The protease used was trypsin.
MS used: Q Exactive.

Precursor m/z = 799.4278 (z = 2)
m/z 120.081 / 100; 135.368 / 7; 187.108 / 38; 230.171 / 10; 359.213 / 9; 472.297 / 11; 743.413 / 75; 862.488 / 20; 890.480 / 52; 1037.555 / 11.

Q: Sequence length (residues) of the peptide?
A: The peptide has 12 residues.

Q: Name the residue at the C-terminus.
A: Alanine (A).

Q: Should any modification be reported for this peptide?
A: Yep: a TMT 6/10/11-plex tag on the N-terminus.

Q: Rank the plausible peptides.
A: [+229.1629]-EIVGDFFFNLPA
Match probability: 0.90
Other possibilities: none

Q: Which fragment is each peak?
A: 120.081: imm F; 187.108: y2; 230.171: cleaved tag; 359.213: b1; 472.297: b2; 743.413: b5; 862.488: a6; 890.480: b6; 1037.555: b7

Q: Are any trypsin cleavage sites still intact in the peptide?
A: Missed cleavages: none.